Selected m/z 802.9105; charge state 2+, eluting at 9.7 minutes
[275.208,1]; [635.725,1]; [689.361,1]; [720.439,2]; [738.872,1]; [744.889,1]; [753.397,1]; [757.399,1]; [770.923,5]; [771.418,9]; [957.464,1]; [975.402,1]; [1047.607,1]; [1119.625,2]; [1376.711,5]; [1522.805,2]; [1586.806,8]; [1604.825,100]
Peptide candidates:
#1 VEEEAAQKNM(+15.99)ALKK (very likely, 90%)
Mods: oxidation on M10
Calculated monoisotopic mass: 1603.8240 Da
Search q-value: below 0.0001
Source protein: Myosin-9 (MYH9, P35579)
Protein positions: 1092-1105
Taxon: Homo sapiens
Observed mass: 1603.806 Da
Explained peaks:
y2+ 275.208
y13++ 753.397
parent-CH4SO++ 770.923
parent-CH4SO++ iso1 771.418
y9+ 1047.607
y12+ 1376.711
parent+ 1604.825

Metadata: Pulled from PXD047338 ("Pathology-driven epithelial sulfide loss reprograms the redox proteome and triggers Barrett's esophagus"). The sample was obtained from Homo sapiens. Recorded for this sample: material: esophageal biopsy. Digestion was done with trypsin. Instrument of acquisition: timsTOF Pro 2.